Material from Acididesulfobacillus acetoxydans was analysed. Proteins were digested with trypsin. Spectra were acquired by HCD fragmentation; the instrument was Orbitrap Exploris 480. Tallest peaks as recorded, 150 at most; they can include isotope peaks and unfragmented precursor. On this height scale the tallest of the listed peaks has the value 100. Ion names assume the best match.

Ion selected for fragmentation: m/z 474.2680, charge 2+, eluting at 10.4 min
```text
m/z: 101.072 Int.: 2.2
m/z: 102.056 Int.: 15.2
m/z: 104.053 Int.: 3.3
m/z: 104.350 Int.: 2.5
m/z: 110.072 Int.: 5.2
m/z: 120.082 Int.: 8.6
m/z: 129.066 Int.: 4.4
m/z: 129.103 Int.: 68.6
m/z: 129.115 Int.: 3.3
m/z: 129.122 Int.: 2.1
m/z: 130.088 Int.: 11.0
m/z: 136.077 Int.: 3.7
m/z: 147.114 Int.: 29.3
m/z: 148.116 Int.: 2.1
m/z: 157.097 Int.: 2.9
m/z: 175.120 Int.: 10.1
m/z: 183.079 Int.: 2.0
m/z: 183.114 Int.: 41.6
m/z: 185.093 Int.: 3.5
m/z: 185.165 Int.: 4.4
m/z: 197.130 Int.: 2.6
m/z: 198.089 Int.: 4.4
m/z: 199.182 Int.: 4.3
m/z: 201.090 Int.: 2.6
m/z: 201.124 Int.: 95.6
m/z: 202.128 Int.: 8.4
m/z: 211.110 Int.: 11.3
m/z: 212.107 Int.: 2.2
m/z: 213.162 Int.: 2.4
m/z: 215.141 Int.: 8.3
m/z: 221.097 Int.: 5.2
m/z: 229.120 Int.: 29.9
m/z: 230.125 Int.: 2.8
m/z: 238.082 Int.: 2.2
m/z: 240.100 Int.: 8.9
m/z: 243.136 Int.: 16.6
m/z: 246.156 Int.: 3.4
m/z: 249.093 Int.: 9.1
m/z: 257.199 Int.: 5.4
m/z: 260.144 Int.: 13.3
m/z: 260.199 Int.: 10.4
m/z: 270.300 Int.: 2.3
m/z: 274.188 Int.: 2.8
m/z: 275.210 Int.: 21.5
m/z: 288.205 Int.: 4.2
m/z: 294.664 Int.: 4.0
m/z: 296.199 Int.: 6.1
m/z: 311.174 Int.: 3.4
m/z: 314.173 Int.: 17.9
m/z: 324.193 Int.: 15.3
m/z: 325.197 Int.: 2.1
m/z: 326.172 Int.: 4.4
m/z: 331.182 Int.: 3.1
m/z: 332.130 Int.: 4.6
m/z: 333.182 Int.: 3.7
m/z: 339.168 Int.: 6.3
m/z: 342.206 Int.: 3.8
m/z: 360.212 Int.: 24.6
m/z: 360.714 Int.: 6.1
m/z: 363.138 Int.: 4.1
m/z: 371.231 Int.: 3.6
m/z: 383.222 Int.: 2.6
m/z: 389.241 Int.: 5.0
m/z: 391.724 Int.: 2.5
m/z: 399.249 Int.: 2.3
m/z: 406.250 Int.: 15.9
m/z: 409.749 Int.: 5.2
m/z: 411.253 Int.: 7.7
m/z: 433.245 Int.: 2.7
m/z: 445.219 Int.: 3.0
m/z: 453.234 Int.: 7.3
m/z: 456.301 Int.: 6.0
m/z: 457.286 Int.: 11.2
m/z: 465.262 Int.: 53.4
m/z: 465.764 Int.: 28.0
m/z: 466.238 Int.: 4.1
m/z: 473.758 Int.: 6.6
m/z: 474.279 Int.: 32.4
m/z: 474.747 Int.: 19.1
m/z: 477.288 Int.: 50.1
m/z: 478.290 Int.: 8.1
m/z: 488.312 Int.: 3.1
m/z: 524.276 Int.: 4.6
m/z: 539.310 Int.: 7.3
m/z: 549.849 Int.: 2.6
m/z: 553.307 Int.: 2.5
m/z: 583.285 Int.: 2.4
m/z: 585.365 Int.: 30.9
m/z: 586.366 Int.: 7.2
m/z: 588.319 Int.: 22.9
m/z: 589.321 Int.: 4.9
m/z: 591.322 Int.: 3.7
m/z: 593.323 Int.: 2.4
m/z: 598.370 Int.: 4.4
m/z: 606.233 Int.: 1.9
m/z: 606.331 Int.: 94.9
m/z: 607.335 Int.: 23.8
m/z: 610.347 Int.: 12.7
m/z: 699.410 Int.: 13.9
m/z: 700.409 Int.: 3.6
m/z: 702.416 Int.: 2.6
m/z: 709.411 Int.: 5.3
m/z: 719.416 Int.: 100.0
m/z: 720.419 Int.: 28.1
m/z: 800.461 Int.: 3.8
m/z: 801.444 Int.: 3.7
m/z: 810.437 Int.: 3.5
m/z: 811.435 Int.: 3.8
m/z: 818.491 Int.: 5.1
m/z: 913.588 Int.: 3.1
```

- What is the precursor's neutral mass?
  946.521 Da, which is the difference m/z − 1.00728 multiplied by 2.

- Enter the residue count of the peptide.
  8 residues long.

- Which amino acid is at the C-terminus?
  Residue: lysine (K).

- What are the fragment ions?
  y1: 147.114
y2: 275.210
y3: 406.250
y4: 477.288
y5: 606.331
y6: 719.416
y6++: 360.212
y7: 818.491
y7++: 409.749
b2: 229.120
b3: 342.206
y1-H2O: 129.103
y1-NH3: 130.088
y2-H2O: 257.199
y5-H2O: 588.319
y5-H2O++: 294.664
b2-H2O: 211.110
b3-H2O: 324.193
b4-H2O: 453.234
b5-H2O: 524.276
a1: 102.056
a2: 201.124
prec-H2O++: 465.262
int EA-H2O: 183.079
int VI-CO: 185.165
int EA: 201.090
int VI: 213.162
int IE-CO: 215.141
int IE: 243.136
int MK: 260.144
int IEA: 314.173
int AMK: 331.182
int EAM: 332.130
M immonium: 104.053
y1 isotope: 148.116
a2 isotope: 202.128
b2 isotope: 230.125
b3-H2O isotope: 325.197
y6++ isotope: 360.714
prec-H2O++ isotope: 465.764
y4 isotope: 478.290
y5-H2O isotope: 589.321
y5 isotope: 607.335
y6 isotope: 720.419

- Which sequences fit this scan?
  EVIEAMKK, near certain

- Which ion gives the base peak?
  The peak at m/z 719.416 is the ion y6, which here means the last 6 residues (IEAMKK), charge 1+.

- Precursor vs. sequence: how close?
  Referenced to the computed m/z of 474.2652, the error is +6.0 ppm.

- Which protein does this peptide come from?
  Fumarate hydratase (DEACI_0124, A0A8S0W1L4), residues 110 to 117.